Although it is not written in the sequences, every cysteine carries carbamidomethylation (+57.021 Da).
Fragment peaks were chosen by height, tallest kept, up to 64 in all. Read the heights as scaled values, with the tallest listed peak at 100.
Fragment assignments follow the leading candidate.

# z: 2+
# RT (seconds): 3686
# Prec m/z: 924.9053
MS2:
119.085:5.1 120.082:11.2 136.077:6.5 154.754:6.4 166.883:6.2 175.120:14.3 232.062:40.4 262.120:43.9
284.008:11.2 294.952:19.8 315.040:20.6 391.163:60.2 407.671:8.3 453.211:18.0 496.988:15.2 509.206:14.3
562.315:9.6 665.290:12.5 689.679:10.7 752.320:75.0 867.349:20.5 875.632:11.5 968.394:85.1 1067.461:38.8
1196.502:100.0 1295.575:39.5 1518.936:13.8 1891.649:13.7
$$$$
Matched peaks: 175.120 -> y1 +R, 453.211 -> y3 +YD, 665.290 -> y5 +PD, 752.320 -> y6 +S, 867.349 -> y7 +D, 968.394 -> y8 +T, 1067.461 -> y9 +V, 1196.502 -> y10 +E, 1295.575 -> y11 +V, 262.120 -> b2 +FN, 391.163 -> b3 +E, 120.082 -> imm. F, 136.077 -> imm. Y
Putative peptide: FNEYVEVTDSPDYDR
Estimated probability: 99%
Modified residues: none
Error: +6.0 ppm
Matched intensity: 72%
Cleavages seen: 11 of 14
Protein: Phosphatase and actin regulator 2 (PHACTR2, O75167)
Neutral mass: 1847.796 Da

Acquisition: Sample origin: Homo sapiens. Digestion enzyme: trypsin. Fragmented using HCD.